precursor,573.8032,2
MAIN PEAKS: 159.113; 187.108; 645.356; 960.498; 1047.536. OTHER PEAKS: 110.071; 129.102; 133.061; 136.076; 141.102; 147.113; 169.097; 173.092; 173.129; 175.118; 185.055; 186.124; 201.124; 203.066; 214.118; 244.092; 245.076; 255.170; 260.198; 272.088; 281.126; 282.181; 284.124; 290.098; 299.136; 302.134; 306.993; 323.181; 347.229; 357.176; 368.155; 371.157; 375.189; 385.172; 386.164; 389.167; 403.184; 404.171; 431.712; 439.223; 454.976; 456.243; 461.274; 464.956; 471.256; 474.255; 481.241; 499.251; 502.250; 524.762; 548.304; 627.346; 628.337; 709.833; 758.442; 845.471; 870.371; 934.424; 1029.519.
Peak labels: 147.113 y1 +K | 260.198 y2 +L | 347.229 y3 +S | 461.274 y4 +N | 548.304 y5 +S | 645.356 y6 +P | 323.181 y6++ | 758.442 y7 +L | 845.471 y8 +S | 960.498 y9 +D | 1047.536 y10 +S | 187.108 b2 +VS | 302.134 b3 +D | 389.167 b4 +S | 502.250 b5 +L | 129.102 y1-H2O | 627.346 y6-H2O | 1029.519 y10-H2O | 169.097 b2-H2O | 284.124 b3-H2O | 371.157 b4-H2O | 159.113 a2 | 474.255 a5 | 173.129 internal SL-CO | 185.055 internal SD-H2O | 201.124 internal SL | 203.066 internal SD | 272.088 internal SDS-H2O | 281.126 internal PSN-H2O | 290.098 internal SDS | 299.136 internal PSN | 386.164 internal PSNS | 403.184 internal SDSL | 499.251 internal PSNSL
Assignment: VSDSLPSNSLK (confident)
PTMs: none
Elemental formula: C48H83N13O19
Theoretical neutral mass: 1145.5928 Da
Error: -0.8 ppm
Protein: Dual specificity mitogen-activated protein kinase kinase 5 (MAP2K5, Q13163)
Position in protein: 136-146
Taxon: Homo sapiens
Residues the ladder does not order: none

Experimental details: The origin of the sample is Homo sapiens. MS/MS fragmentation: HCD.